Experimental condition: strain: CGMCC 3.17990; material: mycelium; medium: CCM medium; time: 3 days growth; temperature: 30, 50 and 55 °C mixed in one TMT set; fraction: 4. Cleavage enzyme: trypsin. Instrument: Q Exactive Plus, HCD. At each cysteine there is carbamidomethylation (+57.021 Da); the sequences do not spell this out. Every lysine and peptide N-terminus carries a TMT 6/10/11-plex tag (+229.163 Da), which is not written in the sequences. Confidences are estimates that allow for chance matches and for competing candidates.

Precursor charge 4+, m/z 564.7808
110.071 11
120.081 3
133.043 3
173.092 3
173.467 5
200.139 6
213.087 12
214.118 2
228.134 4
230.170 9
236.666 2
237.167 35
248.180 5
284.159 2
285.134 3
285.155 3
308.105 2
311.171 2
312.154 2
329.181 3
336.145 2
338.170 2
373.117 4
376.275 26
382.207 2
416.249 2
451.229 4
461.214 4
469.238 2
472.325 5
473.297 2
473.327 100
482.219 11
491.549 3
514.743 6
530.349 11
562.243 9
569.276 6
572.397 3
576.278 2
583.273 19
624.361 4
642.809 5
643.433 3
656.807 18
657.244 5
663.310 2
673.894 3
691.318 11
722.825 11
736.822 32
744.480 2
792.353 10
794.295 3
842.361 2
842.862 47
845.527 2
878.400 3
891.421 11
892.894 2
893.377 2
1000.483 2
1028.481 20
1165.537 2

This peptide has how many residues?
14 residues in total.

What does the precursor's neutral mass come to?
(m/z − 1.00728) × 4 = 2255.094 Da.

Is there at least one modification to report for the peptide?
Nope.

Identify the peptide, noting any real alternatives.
{"WCSEVHHFCPDVPK": 0.99}

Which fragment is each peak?
y2 473.327
b11^2 842.862
y2^2 237.167
b9^2 736.822
y1 376.275
b6 1028.481
b7^2 583.273
b8^2 656.807
int. PD 213.087
b5 891.421
imm. H 110.071
b4 792.353
whole tag 230.170
b11^3 562.243
b6^2 514.743
int. CPD 373.117
imm. F 120.081
b9^3 491.549
imm. C(cam) 133.043
y3 572.397
int. HF 285.134
a6 1000.483
int. FC 308.105
b7 1165.537
b1 416.249
b3 663.310
b2 576.278
int. PDV 312.154

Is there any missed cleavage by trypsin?
Zero missed sites.